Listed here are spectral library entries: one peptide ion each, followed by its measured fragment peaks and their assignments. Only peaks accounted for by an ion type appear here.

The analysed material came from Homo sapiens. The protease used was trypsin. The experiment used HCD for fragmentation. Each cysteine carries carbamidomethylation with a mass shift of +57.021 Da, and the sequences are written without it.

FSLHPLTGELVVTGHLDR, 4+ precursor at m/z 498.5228
{102.055, 6} (imm(E))
{110.071, 29} (imm(H))
{120.081, 100} (imm(F))
{131.081, 2} (TG-CO internal)
{158.093, 2} (y1-NH3+)
{159.076, 5} (TG internal)
{171.149, 4} (VV-CO internal)
{173.128, 5} (SL-CO internal)
{175.119, 19} (y1+)
{183.149, 7} (PL-CO internal)
{185.165, 5} (LV-CO internal)
{187.071, 4} (GE internal)
{197.128, 2} (LT-H2O internal)
{199.144, 2} (VV internal)
{201.123, 5} (SL internal)
{207.113, 10} (a2+)
{211.144, 3} (PL internal)
{213.160, 3} (LV internal)
{215.139, 2} (LT internal)
{223.155, 3} (LH-CO internal)
{234.123, 2} (b4-H2O++)
{235.108, 2} (b2+)
{243.134, 2} (b4++)
{251.150, 6} (LH internal)
{270.647, 4} (y4++)
{288.118, 4} (TGE internal)
{290.146, 2} (y2+)
{296.135, 2} (TGH internal)
{299.163, 3} (y5++)
{300.156, 3} (GEL internal)
{312.192, 2} (PLT internal)
{320.172, 4} (SLH-H2O internal)
{338.182, 8} (SLH internal)
{349.682, 10} (y6++)
{399.217, 9} (y7++)
{401.204, 2} (LTGE internal)
{403.231, 5} (y3+)
{448.750, 3} (y8++)
{457.255, 4} (a4+)
{485.251, 6} (b4+)
{540.287, 4} (y4+)
{597.310, 16} (y5+)
{611.336, 4} (PLTGEL internal)
{695.388, 2} (b6+)
{698.357, 30} (y6+)
{753.920, 2} (y14++)
{754.416, 2} (y14++ 13C)
{797.425, 22} (y7+)
{835.433, 6} (b8-H2O+)
{853.454, 3} (b8+)
{896.497, 7} (y8+)
{982.502, 5} (b9+)
{1009.584, 2} (y9+)
{1095.576, 2} (b10+)
{1296.675, 2} (y12+)
Reliability: firm